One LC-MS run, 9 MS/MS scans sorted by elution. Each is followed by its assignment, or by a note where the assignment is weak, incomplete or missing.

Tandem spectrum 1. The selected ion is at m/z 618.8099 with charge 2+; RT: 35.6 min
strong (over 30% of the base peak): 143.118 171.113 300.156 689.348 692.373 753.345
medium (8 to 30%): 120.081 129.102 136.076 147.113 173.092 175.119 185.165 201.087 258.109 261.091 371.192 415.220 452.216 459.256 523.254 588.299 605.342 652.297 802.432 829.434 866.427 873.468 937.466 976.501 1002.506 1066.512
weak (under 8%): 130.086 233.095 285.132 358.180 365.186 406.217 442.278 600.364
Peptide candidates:
1) GIEALTEASM(ox)AK (confidence 99%)
Chemical formula: C51H89N13O20S
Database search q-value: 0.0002
Explained peaks: 147.113 y1; 365.186 y3; 452.216 y4; 523.254 y5; 652.297 y6; 753.345 y7; 866.427 y8; 937.466 y9; 1066.512 y10; 171.113 b2; 300.156 b3; 371.192 b4; 129.102 y1-H2O; 130.086 y1-NH3; 459.256 y5-CH4SO; 588.299 y6-CH4SO; 689.348 y7-CH4SO; 802.432 y8-CH4SO; 873.468 y9-CH4SO; 1002.506 y10-CH4SO; 143.118 a2; 173.092 int(EA-CO); 201.087 int(EA); 415.220 int(EALT)

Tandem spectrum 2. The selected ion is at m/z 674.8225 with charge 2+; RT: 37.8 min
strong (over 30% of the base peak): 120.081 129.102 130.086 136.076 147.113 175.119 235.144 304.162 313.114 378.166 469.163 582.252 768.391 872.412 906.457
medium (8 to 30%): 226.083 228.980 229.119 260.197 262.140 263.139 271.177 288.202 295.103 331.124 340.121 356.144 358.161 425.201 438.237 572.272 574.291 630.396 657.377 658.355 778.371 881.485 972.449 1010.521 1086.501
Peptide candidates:
1) VYDVPQDIDER (confidence 99%)
Chemical formula: C58H89N15O22
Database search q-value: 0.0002
Explained peaks: 175.119 y1; 304.162 y2; 872.412 y7; 1086.501 y9; 263.139 b2; 378.166 b3; 574.291 b5; 235.144 a2; 358.161 int(IDE); 136.076 immonium Y

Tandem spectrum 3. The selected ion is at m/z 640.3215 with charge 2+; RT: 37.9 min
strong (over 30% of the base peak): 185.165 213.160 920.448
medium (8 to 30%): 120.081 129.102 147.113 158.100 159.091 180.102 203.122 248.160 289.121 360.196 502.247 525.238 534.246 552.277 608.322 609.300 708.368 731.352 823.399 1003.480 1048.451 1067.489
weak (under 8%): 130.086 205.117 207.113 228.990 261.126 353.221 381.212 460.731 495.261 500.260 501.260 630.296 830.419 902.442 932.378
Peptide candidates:
1) VIM(ox)PDVGGGFGSK (confidence 99%)
Chemical formula: C56H90N14O18S
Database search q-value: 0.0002
Explained peaks: 147.113 y1; 495.261 y5; 552.277 y6; 609.300 y7; 708.368 y8; 823.399 y9; 920.448 y10; 460.731 y10^2; 1067.489 y11; 534.246 y11^2; 213.160 b2; 360.196 b3; 129.102 y1-H2O; 130.086 y1-NH3; 902.442 y10-H2O; 1003.480 y11-CH4SO; 502.247 y11-CH4SO^2; 525.238 y11-H2O^2; 185.165 a2; 608.322 p-CH4SO^2; 261.126 int(IM(ox)); 120.081 immonium F

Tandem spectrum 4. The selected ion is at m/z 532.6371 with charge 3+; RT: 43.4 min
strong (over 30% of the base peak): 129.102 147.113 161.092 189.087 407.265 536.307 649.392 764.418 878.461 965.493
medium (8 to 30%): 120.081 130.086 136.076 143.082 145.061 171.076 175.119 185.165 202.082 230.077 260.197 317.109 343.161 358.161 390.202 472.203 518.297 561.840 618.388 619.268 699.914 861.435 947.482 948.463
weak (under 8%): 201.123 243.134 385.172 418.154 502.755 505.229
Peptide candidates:
1) IVM(ox)IYQYRPVIGK (confidence 60%)
Explained peaks: 147.113 y1; 129.102 y1-H2O; 130.086 y1-NH3; 185.165 a2; 136.076 immonium Y

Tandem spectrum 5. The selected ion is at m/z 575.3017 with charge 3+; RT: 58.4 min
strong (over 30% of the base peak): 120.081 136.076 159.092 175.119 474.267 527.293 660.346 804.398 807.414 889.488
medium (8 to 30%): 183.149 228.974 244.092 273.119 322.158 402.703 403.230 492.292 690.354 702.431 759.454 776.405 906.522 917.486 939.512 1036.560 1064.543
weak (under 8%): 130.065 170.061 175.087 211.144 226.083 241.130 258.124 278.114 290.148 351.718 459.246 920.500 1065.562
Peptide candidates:
1) TRPTAYNLFWAIDR (confidence 99%)
Chemical formula: C80H118N22O21
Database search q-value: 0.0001
Explained peaks: 175.119 y1; 290.148 y2; 403.230 y3; 474.267 y4; 660.346 y5; 807.414 y6; 920.500 y7; 527.293 b5; 690.354 b6; 804.398 b7; 402.703 b7^2; 917.486 b8; 459.246 b8^2; 1064.543 b9; 273.119 y2-NH3; 241.130 b2-NH3; 776.405 a7; 889.488 a8; 1036.560 a9; 258.124 int(WA); 278.114 int(YN); 120.081 immonium F; 136.076 immonium Y; 159.092 immonium W
Apparently also in the isolation window: ENFGPIAVFR, 2+, precursor 575.31. Ions: 244.092 b2; 492.292 y4; 702.431 y6; 759.454 y7; 906.522 y8

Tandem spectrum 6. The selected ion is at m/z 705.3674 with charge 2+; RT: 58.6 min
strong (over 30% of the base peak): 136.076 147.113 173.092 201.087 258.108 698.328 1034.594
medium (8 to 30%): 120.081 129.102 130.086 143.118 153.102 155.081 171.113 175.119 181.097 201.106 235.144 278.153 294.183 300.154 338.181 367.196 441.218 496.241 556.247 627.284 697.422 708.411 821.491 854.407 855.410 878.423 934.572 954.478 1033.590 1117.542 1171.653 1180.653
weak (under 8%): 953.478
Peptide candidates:
1) SGSDELIYASLVR (confidence 90%)
Chemical formula: C61H100N16O22
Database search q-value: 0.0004
Explained peaks: 175.119 y1; 708.411 y6; 821.491 y7; 934.572 y8; 136.076 immonium Y

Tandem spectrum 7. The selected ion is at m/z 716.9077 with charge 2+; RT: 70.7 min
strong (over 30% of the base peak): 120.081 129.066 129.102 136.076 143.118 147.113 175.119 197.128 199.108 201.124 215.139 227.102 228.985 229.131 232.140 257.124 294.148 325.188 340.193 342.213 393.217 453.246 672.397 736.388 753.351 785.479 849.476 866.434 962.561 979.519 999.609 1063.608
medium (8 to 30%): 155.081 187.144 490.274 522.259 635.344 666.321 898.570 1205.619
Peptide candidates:
1) GAAGITILTLEVM(ox)K (confidence 99%)
Chemical formula: C63H113N15O20S
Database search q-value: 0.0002
Explained peaks: 147.113 y1; 294.148 y2; 393.217 y3; 522.259 y4; 635.344 y5; 736.388 y6; 849.476 y7; 962.561 y8; 1063.608 y9; 129.066 b2; 257.124 b4; 129.102 y1-H2O; 672.397 y6-CH4SO; 785.479 y7-CH4SO; 999.609 y9-CH4SO; 453.246 b6-H2O; 229.131 a4

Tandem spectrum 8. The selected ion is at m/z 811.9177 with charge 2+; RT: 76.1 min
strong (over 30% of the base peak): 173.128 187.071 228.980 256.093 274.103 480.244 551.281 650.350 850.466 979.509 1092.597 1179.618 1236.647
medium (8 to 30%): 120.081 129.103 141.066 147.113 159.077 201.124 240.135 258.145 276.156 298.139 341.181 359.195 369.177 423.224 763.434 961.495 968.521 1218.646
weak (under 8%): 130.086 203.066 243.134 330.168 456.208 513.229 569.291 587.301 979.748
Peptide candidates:
1) ADSLGSLESLVAGFEK (confidence 99%)
Chemical formula: C71H115N17O26
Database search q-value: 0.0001
Explained peaks: 147.113 y1; 276.156 y2; 423.224 y3; 480.244 y4; 551.281 y5; 650.350 y6; 763.434 y7; 850.466 y8; 979.509 y9; 1092.597 y10; 1179.618 y11; 1236.647 y12; 187.071 b2; 274.103 b3; 129.103 y1-H2O; 130.086 y1-NH3; 258.145 y2-H2O; 961.495 y9-H2O; 1218.646 y12-H2O; 256.093 b3-H2O; 369.177 b4-H2O; 513.229 b6-H2O; 159.077 a2; 173.128 int(SL-CO); 201.124 int(SL); 203.066 int(DS); 243.134 int(LE); 330.168 int(SLE); 120.081 immonium F

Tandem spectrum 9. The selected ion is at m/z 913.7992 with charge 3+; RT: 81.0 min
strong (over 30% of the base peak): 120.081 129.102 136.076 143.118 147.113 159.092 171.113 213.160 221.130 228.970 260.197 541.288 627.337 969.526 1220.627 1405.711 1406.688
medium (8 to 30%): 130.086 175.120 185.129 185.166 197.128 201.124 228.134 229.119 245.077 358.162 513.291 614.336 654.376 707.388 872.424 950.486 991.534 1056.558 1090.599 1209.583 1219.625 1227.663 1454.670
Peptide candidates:
1) KVETTLYDLTGDFSTVYVHLYFK (confidence 60%)
Explained peaks: 147.113 y1; 707.388 y5; 969.526 y7; 950.486 b8; 129.102 y1-H2O; 130.086 y1-NH3; 541.288 b5-H2O; 654.376 b6-H2O; 120.081 immonium F; 136.076 immonium Y

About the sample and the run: The sample: organism: Metallosphaera javensis; material: whole cells; treatment: none (host monoculture). The protein sample was treated with trypsin for digestion. Instrument and fragmentation method: Orbitrap Exploris 480, HCD.